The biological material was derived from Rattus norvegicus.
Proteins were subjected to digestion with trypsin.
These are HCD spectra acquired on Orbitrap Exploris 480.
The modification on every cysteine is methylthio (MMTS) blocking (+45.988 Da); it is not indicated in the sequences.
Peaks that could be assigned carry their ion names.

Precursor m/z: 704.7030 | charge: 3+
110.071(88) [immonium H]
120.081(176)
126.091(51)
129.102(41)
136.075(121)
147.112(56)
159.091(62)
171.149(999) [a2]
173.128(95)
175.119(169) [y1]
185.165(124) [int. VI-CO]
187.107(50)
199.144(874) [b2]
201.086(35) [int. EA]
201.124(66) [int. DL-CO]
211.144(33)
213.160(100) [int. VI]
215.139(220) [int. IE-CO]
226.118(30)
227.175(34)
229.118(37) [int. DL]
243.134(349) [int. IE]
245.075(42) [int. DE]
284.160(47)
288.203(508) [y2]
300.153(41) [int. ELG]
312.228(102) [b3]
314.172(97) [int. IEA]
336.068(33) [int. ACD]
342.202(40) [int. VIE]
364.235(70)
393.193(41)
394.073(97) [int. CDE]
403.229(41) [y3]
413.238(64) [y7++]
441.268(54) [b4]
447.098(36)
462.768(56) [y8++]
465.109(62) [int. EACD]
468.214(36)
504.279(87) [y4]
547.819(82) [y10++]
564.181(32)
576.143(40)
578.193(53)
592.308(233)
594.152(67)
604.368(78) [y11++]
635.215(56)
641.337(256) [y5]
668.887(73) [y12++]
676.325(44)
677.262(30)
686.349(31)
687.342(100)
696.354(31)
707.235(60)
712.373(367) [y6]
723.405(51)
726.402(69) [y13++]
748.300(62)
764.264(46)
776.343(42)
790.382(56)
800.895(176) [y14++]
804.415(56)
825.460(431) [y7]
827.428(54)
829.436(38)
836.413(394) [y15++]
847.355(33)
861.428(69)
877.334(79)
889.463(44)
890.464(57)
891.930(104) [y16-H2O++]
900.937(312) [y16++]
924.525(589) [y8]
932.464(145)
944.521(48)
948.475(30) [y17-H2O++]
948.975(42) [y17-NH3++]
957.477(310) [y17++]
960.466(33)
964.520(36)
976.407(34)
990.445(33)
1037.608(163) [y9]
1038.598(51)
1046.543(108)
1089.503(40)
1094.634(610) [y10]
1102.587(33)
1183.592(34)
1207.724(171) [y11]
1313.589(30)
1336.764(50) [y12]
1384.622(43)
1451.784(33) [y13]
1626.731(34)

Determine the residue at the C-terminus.
That is arginine (R).

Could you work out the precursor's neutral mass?
Computed: 2111.087 Da. Method: (m/z − 1.00728) × 3.

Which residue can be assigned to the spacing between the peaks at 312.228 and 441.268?
Subtraction gives 129.040, which matches the residue mass of glutamate (E) (129.043).

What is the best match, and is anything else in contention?
VVIEACDELGIVLAHTDLR [firm, 99%]

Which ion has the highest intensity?
m/z 171.149 = a2; the first 2 residues (VV), charge 1+, minus CO.

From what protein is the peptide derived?
Bifunctional purine biosynthesis protein ATIC (Atic, O35567), residues 570 to 588.

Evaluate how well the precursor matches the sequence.
Theoretical m/z = 704.6991, thus error = +5.5 ppm.